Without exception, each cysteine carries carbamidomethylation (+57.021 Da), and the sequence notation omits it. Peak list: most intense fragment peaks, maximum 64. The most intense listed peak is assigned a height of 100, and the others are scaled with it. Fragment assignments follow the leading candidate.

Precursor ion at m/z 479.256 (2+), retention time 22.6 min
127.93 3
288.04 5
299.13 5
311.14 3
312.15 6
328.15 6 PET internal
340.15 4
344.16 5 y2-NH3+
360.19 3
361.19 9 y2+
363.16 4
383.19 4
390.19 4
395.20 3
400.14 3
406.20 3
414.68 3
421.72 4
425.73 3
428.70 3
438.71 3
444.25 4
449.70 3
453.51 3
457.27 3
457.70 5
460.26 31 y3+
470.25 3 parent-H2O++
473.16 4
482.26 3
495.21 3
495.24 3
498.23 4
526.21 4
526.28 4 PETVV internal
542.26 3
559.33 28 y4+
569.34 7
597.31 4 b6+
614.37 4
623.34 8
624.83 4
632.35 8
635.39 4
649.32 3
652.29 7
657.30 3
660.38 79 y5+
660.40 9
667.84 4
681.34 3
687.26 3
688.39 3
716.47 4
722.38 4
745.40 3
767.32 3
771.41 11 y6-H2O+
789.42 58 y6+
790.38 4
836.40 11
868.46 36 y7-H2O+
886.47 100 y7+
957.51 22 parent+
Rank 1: APETVVWR (almost certain, 99%)
Molecular formula: C44H68N12O12
Share of listed intensity explained: 65%
Bond coverage: 6 of 7
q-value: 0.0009
Measured neutral mass: 956.497 Da
Order not fixed by the main ion series: W7-R8

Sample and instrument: The proteins had been digested by trypsin.